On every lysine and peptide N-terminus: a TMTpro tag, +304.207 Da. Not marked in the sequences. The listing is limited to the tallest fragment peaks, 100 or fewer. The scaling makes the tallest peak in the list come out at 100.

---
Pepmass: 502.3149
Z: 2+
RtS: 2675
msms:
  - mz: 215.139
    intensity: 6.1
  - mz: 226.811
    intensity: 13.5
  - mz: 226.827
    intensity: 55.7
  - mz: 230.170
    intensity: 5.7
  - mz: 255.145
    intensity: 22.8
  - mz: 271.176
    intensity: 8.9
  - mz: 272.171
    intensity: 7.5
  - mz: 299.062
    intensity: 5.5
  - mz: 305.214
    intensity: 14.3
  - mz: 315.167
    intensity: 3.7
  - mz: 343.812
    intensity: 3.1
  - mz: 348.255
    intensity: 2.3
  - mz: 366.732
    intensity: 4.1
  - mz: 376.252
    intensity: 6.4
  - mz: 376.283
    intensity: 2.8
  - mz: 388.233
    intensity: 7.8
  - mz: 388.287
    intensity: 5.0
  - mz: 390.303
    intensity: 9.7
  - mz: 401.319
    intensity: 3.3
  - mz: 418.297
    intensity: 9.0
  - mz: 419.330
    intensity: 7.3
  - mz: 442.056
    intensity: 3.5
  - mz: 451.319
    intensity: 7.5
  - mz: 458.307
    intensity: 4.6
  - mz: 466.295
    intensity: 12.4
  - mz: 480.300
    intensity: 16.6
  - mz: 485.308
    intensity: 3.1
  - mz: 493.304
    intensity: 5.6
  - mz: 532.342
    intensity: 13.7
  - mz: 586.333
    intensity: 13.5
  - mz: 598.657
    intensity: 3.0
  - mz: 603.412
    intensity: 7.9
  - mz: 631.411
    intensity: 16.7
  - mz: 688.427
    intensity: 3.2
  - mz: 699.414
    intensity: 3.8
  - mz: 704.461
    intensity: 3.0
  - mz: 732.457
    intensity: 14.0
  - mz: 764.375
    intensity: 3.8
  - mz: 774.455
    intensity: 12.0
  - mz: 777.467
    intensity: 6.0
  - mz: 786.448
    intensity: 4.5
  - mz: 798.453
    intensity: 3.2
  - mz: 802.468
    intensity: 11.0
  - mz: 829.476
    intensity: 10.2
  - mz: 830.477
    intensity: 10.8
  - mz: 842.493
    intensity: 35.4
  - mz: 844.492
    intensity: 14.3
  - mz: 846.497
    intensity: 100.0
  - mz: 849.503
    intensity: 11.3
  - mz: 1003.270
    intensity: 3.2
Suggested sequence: IGGVTPR
Assignment confidence: 85%
Calculated mass: 1002.6147 Da | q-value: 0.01 | Protein: D-alanyl-D-alanine carboxypeptidase (Bd0816, Q6MPN2) | Position in protein: 145-151 | Taxon: Bdellovibrio bacteriovorus | Stretches of unproven order: P6-R7
Assignments: y2 (272.171), y6 (586.333), b1 (418.297), b3 (532.342), b4 (631.411), b5 (732.457), y2-NH3 (255.145), a1 (390.303), a4 (603.412), a5 (704.461), precursor-H2O^2 (493.304), int GGVT (315.167), tag ion (305.214)

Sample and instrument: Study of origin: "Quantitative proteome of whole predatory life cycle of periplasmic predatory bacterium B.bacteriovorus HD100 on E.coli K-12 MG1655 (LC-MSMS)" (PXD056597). Taxonomy: Bdellovibrio bacteriovorus HD100. Recorded for this sample: strain: HD100 and K-12 MG1655; material: cell pellet; genotype: wild type; medium: Ca/HEPES buffer. Cleavage enzyme: trypsin. Acquisition instrument: Orbitrap Fusion Lumos.